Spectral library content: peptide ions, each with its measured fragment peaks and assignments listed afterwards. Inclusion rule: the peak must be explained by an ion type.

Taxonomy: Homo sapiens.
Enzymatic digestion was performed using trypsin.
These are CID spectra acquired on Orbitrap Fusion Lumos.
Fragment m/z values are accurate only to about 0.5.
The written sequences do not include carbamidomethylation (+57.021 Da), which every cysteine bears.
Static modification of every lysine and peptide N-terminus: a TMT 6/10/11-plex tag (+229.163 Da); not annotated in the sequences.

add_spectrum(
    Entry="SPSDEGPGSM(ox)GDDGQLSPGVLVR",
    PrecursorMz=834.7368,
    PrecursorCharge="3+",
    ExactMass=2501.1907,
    peak_mz=[317.3,387.3,388.2,543.4,616.3,640.5,641.5,727.5,728.5,739.5,745.4,746.4,802.6,823.1,840.6,879.7,888.8,932.3,956.5,957.5,1025.6,1026.8,1043.5,1190.6,1191.6,1247.6,1477.8,1478.7],
    ab=[6,22,5,3,7,95,44,48,25,4,22,11,27,13,14,25,100,69,6,4,5,4,7,7,7,3,4,4],
    ion=["b(1)","y(3)","y(3) iso1","y(5)","b(4)","y(6)","y(6) iso1","y(7)","y(7) iso1","b(13)^2+","b(5)","b(5) iso1","y(16)^2+ or b(6)","b(15)-H2O^2+","y(8)","y(18)^2+","b(16)^2+","b(17)^2+","b(8)","b(8) iso1","y(10)","y(10) iso1","b(9)","b(10)","b(10) iso1","b(11)","b(13)","b(13) iso1"]
)
Certainty: 0.99

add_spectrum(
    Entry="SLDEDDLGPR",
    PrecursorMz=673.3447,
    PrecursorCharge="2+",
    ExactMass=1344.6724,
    peak_mz=[255.1,312.2,317.2,329.1,425.3,430.3,442.3,443.2,545.3,557.4,558.4,655.5,664.5,789.4,801.4,886.4,904.5,916.4,1017.6,1029.5,1074.5],
    ab=[3,3,4,2,4,3,97,2,30,30,2,9,20,29,22,3,100,4,7,4,7],
    ion=["y(2)-NH3","y(3)-NH3","b(1)","y(3)","y(4)-NH3","b(2)","y(4)","y(4) iso1","b(3)","y(5)","y(5) iso1","y(6)-NH3","parent-H2O^2+","b(5)","y(7)","b(6)-H2O","b(6)","y(8)","b(7)","y(9)","b(8)"]
)
Certainty: 0.99